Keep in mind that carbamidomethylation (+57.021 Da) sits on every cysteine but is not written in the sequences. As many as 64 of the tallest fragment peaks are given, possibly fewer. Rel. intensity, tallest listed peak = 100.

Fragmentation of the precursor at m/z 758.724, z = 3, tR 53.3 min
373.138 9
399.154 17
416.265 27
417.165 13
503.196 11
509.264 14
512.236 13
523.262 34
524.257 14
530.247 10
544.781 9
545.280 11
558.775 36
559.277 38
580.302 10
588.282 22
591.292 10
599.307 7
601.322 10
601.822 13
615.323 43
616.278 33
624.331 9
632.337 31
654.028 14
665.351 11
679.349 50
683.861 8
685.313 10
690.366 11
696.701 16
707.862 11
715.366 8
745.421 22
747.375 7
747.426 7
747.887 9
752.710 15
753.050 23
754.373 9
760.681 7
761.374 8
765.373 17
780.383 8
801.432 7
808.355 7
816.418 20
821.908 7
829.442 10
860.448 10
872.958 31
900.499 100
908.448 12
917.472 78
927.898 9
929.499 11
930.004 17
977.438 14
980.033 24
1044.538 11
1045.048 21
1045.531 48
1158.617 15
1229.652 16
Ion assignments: y3 +IQR at 416.265 | y5 +TD at 632.337 | y6 +I at 745.421 | y7 +D at 860.448 | y8 +G at 917.472 | y9 +Q at 1045.531 | y10 +I at 1158.617 | y11 +A at 1229.652 | y12^2 +H at 683.861 | y13^2 +Q at 747.887 | y14^2 +H at 816.418 | y15^2 +L at 872.958 | y16^2 +I at 929.499 | y17^2 +T at 980.033 | y18^2 +E at 1044.538 | y18^3 at 696.701 | b4 at 417.165 | b5 +I at 530.247 | b7 +LH at 780.383 | b8 +Q at 908.448 | b9^2 +H at 523.262 | b10^2 +A at 558.775 | b11^2 +I at 615.323 | b12^2 +Q at 679.349 | b13^2 +G at 707.862 | b14^2 +D at 765.373 | b15^2 +I at 821.908 | b4-H2O at 399.154 | b5-H2O at 512.236 | parent-H2O^3 at 752.710 | parent-NH3^3 at 753.050 | b10^2 iso1 at 559.277 | y16^2 iso1 at 930.004 | y18^2 iso1 at 1045.048
Candidate sequences:
  DAETILHQHAIQGDITDIQR [99%]
Modifications: none; Formula: C96H156N30O34; Calculated mass: 2273.1400 Da; Share of listed intensity explained: 65%; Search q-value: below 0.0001; Precursor neutral mass: 2273.150 Da; Order taken from the database: D1-A2, T16-D17, I18-R20

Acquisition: The sample analysed here came from Adineta vaga. Experimental condition: material: whole animal soluble protein extract. The protein sample was treated with trypsin for digestion. MS/MS acquired on timsTOF Pro.